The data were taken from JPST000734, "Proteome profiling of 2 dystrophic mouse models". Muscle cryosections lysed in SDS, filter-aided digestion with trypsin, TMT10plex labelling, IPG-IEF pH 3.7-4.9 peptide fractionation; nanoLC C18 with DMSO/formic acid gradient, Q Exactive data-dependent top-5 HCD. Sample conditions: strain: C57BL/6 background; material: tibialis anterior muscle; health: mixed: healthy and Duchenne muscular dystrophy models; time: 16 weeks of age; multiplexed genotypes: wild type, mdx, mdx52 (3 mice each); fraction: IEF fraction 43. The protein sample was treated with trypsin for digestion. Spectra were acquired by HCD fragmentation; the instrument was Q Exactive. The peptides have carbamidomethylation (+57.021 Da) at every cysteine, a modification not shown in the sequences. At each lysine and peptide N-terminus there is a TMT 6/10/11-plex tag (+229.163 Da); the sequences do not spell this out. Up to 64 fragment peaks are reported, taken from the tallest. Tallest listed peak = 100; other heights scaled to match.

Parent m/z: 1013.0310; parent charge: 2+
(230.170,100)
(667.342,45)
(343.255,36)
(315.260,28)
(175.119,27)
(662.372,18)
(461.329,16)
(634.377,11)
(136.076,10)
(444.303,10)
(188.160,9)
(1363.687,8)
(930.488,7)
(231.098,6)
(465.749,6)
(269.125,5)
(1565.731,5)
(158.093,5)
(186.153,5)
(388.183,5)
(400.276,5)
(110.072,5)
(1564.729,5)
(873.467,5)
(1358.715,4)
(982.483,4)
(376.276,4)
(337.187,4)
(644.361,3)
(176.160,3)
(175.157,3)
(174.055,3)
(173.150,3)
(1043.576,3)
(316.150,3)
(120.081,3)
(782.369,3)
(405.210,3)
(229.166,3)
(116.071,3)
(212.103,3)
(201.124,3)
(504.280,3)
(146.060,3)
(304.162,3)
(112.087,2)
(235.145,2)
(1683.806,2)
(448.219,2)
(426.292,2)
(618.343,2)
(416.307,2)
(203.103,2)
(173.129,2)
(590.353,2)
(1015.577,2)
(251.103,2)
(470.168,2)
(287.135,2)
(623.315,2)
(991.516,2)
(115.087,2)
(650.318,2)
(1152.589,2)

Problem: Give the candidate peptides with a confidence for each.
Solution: ITW(+31.99)PNGLTVDYVTER [90%]

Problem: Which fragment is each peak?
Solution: 112.087 Imm-R-NH3; 136.076 Imm-Y; 158.093 y1-NH3; 173.129 internal TV-CO; 175.119 y1; 201.124 internal TV; 203.103 internal TE-CO; 212.103 internal PN; 230.170 tag ion; 231.098 internal TE; 269.125 internal PNG; 287.135 y2-NH3; 304.162 y2; 315.260 a1; 316.150 internal TVD; 343.255 b1; 388.183 y3-NH3; 405.210 y3; 416.307 a2; 426.292 b2-H2O; 444.303 b2; 504.280 y4; 634.377 a3; 644.361 b3-H2O; 650.318 y5-NH3; 662.372 b3; 667.342 y5; 782.369 y6; 873.467 b5; 930.488 b6; 982.483 y8; 1015.577 a7; 1043.576 b7; 1152.589 y10; 1358.715 b10; 1363.687 y12; 1564.729 y13-NH3; 1565.731 y13-NH3 M+1

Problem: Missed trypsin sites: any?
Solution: Zero missed sites.

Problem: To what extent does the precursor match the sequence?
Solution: The calculated m/z equals 1013.0282; accordingly, the error equals +2.8 ppm.

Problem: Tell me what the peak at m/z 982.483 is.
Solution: Ion y8 is the peak at m/z 982.483: the last 8 residues (TVDYVTER), charge 1+.